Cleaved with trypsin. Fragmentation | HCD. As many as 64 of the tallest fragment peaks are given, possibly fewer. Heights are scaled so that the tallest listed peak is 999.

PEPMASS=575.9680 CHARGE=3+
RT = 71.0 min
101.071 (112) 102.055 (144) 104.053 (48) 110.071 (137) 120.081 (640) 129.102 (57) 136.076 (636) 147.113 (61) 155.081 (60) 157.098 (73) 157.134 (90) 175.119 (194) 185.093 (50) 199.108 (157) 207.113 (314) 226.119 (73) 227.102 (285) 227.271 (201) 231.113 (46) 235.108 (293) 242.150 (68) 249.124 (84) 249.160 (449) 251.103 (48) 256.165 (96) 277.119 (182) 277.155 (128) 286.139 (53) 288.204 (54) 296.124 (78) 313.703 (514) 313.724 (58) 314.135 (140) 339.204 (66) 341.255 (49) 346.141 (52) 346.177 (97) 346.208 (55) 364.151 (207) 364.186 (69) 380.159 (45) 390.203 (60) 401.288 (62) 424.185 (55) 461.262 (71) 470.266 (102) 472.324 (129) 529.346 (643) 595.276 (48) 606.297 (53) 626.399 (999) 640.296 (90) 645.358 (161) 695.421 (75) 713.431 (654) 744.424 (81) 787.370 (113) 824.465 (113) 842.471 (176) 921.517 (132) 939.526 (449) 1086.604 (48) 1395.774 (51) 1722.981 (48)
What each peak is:
102.055: imm. E
120.081: imm. F
136.076: imm. Y
155.081: PG internal
157.098: SP-CO internal
175.119: y1
185.093: SP internal
199.108: PE-CO internal
207.113: SF-CO internal
226.119: PGA internal
227.102: PE internal
235.108: SF internal
242.150: GAL internal
249.124: FE-CO internal
249.160: a2
251.103: YS internal
277.119: FE internal
277.155: b2
288.204: y2
296.124: PES-H2O internal
313.703: y6^2
314.135: PES internal
339.204: PGAL internal
346.141: SFE-H2O internal
346.177: b3-H2O
364.151: SFE internal
364.186: b3
401.288: y3
424.185: FEF internal
461.262: y9-H2O^2
470.266: y9^2
472.324: y4
529.346: y5
626.399: y6
640.296: b5
695.421: y7-H2O
713.431: y7
787.370: b6
824.465: y8-H2O
842.471: y8
921.517: y9-H2O
939.526: y9
1086.604: y10
Potential peptides:
- LYSFEFPESPGALLR, 99%
Mods: none | Chemical formula: C82H120N18O23 | Calculated mass: 1724.8774 Da | Error: +2.8 ppm | Matched intensity: 85% | Bond coverage: 12 of 14 | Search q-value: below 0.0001 | Measured neutral mass: 1724.882 Da